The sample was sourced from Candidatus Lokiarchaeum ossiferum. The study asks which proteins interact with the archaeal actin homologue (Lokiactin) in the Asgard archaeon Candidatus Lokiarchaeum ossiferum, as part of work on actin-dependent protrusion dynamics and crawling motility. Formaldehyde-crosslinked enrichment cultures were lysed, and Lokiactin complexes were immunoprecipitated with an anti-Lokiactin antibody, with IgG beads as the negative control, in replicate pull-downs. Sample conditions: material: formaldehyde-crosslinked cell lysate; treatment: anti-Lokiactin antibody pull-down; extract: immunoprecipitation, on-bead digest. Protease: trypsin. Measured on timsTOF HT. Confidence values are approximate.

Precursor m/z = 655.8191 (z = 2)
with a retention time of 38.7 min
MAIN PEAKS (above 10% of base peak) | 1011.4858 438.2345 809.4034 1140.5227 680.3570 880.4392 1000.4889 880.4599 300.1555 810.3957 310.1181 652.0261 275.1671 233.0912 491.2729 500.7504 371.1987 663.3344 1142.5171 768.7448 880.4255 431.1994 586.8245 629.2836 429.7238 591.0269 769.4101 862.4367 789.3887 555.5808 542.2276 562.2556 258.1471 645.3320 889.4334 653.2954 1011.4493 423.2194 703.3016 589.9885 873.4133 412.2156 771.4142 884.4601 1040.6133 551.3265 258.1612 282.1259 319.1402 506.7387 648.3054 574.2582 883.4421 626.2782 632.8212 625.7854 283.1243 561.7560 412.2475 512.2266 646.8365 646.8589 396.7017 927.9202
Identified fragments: 275.1671 is y2, 438.2345 is y3, 551.3265 is y4, 680.3570 is y5, 809.4034 is y6, 880.4392 is y7, 1011.4858 is y8, 1140.5227 is y9, 300.1555 is b3, 431.1994 is b4, 873.4133 is b8, 258.1471 is y2-NH3, 663.3344 is y5-NH3, 862.4367 is y7-H2O, 561.7560 is y9-H2O(2+), 562.2556 is y9-NH3(2+)
Putative IDs:
1. GIEMAEEIYQK | 99%
Chemical formula: C57H91N13O20S | Calculated monoisotopic mass: 1309.6224 Da | Precursor mass error: +0.9 ppm | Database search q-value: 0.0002 | Protein: Uncharacterized protein (NEF87_002897, A0ABY6HW77) | Protein positions: 323-333 | Species: Candidatus Lokiarchaeum